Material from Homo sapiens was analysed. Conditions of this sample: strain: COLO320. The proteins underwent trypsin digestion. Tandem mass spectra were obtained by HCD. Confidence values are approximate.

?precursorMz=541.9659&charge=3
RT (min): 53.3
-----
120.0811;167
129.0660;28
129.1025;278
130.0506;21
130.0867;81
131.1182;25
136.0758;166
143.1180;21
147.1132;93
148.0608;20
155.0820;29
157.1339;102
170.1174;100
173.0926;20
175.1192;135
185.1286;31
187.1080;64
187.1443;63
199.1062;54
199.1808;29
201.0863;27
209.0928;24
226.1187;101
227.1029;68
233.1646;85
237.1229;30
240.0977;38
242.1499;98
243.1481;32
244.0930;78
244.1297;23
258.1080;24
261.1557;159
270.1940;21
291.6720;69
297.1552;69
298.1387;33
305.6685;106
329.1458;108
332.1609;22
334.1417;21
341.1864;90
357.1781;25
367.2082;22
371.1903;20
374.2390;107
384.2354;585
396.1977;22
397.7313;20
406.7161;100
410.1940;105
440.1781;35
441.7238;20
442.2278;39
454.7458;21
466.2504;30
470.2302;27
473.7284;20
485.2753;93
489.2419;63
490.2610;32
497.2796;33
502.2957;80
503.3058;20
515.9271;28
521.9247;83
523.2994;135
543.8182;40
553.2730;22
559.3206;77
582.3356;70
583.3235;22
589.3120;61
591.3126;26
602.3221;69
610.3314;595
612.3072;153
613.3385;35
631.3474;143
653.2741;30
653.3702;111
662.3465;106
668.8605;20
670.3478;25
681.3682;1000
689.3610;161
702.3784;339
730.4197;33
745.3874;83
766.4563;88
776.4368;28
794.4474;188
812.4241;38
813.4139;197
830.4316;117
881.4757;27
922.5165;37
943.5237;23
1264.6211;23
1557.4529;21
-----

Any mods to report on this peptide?
No, there is none to report.

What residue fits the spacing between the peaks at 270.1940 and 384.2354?
Observed difference: 114.0414. Matching residue: asparagine (N). Residue mass: 114.0429.

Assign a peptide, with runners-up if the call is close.
RLNPEALQAEQLNK (very strong, 99%)

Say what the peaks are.
m/z 129.1025: y(1)-H2O
m/z 130.0867: y(1)-NH3
m/z 147.1132: y(1)
m/z 157.1339: internal AL-CO
m/z 173.0926: internal EA-CO
m/z 185.1286: internal AL
m/z 199.1062: internal PE-CO
m/z 201.0863: internal EA
m/z 209.0928: internal PE-H2O
m/z 227.1029: internal PE
m/z 240.0977: internal EQ-H2O
m/z 242.1499: internal LQ
m/z 244.1297: y(2)-NH3
m/z 258.1080: internal EQ
m/z 261.1557: y(2)
m/z 270.1940: b(2)
m/z 297.1552: b(5)-NH3^2
m/z 298.1387: internal PEA
m/z 305.6685: b(5)^2
m/z 329.1458: internal QAE
m/z 341.1864: b(6)^2
m/z 367.2082: b(3)-NH3
m/z 371.1903: internal EQL
m/z 374.2390: y(3)
m/z 384.2354: b(3)
m/z 397.7313: b(7)^2
m/z 406.7161: y(7)-H2O^2
m/z 442.2278: internal EALQ
m/z 485.2753: y(4)-NH3
m/z 497.2796: b(9)^2
m/z 502.2957: y(4)
m/z 582.3356: a(5)
m/z 610.3314: b(5)
m/z 612.3072: y(11)-NH3^2
m/z 613.3385: y(5)-H2O
m/z 631.3474: y(5)
m/z 653.3702: a(6)
m/z 681.3682: b(6)
m/z 702.3784: y(6)
m/z 766.4563: a(7)
m/z 776.4368: b(7)-H2O
m/z 794.4474: b(7)
m/z 812.4241: y(7)-H2O
m/z 813.4139: y(7)-NH3
m/z 830.4316: y(7)
m/z 922.5165: b(8)
m/z 943.5237: y(8)

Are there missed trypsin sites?
The sequence shows 1: after R1.

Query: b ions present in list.
b2, b3, b5, b6, b7, b8 and b9.